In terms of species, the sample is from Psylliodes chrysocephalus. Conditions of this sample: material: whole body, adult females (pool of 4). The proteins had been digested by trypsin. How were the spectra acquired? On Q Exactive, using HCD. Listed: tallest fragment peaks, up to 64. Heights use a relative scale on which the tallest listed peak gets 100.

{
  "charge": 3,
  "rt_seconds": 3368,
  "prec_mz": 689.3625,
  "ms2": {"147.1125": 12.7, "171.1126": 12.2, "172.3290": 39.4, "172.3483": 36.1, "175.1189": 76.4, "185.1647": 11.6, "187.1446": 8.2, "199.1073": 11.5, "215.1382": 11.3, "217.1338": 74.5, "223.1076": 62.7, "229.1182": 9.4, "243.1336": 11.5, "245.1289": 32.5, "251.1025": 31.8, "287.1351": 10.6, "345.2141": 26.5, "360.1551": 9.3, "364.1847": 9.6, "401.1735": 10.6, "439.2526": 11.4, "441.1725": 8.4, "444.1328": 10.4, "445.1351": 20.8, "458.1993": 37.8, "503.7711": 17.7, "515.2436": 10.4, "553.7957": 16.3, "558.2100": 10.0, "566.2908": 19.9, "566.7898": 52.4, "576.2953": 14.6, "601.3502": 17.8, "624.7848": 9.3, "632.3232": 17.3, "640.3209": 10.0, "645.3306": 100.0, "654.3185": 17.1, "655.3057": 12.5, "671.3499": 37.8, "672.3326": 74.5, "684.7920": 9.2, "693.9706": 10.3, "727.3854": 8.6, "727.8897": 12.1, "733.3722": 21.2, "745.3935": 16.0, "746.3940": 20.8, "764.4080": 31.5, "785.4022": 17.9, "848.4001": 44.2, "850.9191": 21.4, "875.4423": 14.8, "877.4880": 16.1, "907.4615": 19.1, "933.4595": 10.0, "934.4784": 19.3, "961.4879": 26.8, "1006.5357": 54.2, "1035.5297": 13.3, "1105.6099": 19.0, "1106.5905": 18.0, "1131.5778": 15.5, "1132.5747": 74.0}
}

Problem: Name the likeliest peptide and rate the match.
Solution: SRPFIYLEVIDTGTEPTK 99%

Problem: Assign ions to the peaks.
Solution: y1 = 147.1125; y4-NH3++ = 229.1182; y3 = 345.2141; b7++ = 439.2526; b8++ = 503.7711; b5 = 601.3502; y6 = 632.3232; y7 = 733.3722; b13++ = 746.3940; b6 = 764.4080; y8 = 848.4001; b7 = 877.4880; y9 = 961.4879; b8 = 1006.5357; b9 = 1105.6099

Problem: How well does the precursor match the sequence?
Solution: Error in ppm: -3.6 (calculated m/z 689.3650).

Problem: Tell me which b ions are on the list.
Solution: b5, b6, b7, b8, b9 and b13.

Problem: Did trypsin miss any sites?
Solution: None present.

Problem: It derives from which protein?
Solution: Alpha-amylase (PSYICH_LOCUS10094, A0A9P0GHB7), residues 231 to 248.